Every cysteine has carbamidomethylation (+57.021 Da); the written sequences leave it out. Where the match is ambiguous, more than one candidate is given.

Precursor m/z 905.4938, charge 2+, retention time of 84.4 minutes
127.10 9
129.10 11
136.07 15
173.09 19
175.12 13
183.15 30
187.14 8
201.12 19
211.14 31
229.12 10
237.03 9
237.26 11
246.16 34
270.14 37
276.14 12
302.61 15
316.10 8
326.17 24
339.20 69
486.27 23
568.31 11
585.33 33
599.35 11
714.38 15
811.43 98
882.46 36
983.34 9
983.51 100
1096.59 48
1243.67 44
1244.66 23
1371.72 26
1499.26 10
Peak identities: TA internal (173.09), y1 (175.12), LP-28 internal (183.15), a2 (201.12), LP internal (211.14), b2 (229.12), y2 (246.16), TAP internal (270.14), b3 (326.17), PIQ internal (339.20), PIQF internal (486.27), y5-17 (568.31), y5 (585.33), PIQFL internal (599.35), b6 (714.38), y7 (811.43), y8 (882.46), y9 (983.51), b10 (1096.59), y11 (1243.67), y12 (1371.72)
Possible peptides: {"DLPIQFLTAPEPLEAR": "99%"}
Molecular formula: C83H132N20O25 | Precursor mass error: +3.2 ppm | Share of listed intensity explained: 84% | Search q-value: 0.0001 | Source protein: Ribophorin II C-terminal domain-containing protein (ASPBRDRAFT_44099, A0A1L9UHW2) | Position in protein: 119-134 | Residues whose order the peaks leave open: D1-L2, P12-E14

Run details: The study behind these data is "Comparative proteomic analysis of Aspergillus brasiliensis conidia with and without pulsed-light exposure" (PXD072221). Sampled organism(s): Aspergillus brasiliensis CBS 101740. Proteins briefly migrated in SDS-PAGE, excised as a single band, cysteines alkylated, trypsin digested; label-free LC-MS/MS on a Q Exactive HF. Experimental condition: strain: CBS 101740; material: conidia; treatment: pulsed light; dose: 1.24 J/cm2. The protease used was trypsin. The instrument in this experiment was Q Exactive HF.